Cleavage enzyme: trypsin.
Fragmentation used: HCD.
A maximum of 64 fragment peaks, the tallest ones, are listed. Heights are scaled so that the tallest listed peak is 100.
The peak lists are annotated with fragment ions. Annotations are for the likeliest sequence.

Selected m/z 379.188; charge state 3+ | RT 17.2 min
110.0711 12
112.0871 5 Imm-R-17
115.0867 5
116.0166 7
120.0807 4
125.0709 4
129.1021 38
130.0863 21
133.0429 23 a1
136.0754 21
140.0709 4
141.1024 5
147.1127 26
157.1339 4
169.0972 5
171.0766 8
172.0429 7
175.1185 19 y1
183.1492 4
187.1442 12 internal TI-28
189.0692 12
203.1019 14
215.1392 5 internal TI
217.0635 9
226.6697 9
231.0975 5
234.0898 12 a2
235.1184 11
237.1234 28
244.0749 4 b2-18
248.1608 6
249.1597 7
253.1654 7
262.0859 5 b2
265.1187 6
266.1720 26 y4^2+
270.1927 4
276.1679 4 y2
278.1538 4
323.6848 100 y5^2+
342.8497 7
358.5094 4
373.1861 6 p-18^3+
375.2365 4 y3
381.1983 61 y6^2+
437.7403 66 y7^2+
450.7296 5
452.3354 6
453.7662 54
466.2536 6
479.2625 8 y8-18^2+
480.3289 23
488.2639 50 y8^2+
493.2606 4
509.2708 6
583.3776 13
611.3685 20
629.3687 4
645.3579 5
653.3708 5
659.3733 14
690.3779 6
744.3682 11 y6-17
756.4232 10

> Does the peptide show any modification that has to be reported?
Yes - carbamidomethylation on C1.

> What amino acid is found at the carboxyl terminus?
It is arginine (R).

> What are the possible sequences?
C[Carbamidomethyl]TIDDRVTR (almost certain, 99%)

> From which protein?
Opioid-binding protein/cell adhesion molecule (OPCML, Q14982, Homo sapiens), residues 57 to 65 (other genes whose proteins hold it: 1).

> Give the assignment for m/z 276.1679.
The peak at m/z 276.1679 belongs to y2, i.e. the last 2 residues (TR), charge 1+.

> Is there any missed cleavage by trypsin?
No cut occurred after R6, so the count is 1.